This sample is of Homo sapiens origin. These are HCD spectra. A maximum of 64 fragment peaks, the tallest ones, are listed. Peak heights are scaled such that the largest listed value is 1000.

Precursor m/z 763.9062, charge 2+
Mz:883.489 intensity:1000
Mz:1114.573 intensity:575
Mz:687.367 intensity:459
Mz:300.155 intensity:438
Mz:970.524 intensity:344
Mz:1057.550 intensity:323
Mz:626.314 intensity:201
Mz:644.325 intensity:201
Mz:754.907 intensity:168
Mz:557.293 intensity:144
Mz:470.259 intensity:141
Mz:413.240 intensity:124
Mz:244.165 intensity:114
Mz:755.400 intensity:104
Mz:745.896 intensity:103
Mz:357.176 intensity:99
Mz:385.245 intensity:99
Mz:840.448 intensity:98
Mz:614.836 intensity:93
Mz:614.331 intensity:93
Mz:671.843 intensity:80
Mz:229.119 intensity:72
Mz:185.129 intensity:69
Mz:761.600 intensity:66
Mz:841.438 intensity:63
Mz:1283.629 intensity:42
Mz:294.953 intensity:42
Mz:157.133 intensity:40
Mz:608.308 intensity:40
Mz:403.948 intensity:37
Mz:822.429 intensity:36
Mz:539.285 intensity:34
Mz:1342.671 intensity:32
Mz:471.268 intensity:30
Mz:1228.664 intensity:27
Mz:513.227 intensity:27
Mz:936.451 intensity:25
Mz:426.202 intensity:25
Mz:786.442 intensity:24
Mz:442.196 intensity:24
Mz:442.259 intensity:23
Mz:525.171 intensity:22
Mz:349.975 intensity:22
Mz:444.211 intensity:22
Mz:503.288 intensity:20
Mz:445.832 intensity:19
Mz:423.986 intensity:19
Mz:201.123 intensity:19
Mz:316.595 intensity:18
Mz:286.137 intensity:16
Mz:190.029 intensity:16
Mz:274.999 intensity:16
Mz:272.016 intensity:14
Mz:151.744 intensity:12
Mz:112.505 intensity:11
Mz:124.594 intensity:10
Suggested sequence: ALDLGSSPVPSSTAPK
Probability: 99%
Competing matches: n/a
Calculated mass: 1525.7988 Da; Error: -0.6 ppm; Intensity explained: 88%; Backbone bonds with an ion: 10 of 15; Source protein: Rabenosyn-5 (RBSN, Q9H1K0); Protein's organism: Homo sapiens; Neutral mass: 1525.798 Da; Residues the ladder does not order: A1-L2, P10-S11, S12-A14, P15-K16
Labelled peaks: a2 (157.13) | b2 (185.13) | int LD-CO (201.12) | int LD (229.12) | y2 (244.17) | b3 (300.16) | int STAP (357.18) | a4 (385.25) | b4 (413.24) | int PSSTA (444.21) | b5 (470.26) | y5 (503.29) | b6-H2O (539.29) | b6 (557.29) | y13^2 (614.33) | y13^2 13C (614.84) | b7-H2O (626.31) | b7 (644.33) | y14^2 (671.84) | y7 (687.37) | parent-H2O^2 (754.91) | parent-NH3^2 (755.40) | y8 (786.44) | b9-H2O (822.43) | b9 (840.45) | y9 (883.49) | y10 (970.52) | y11 (1057.55) | y12 (1114.57) | b14 (1283.63) | y14 (1342.67)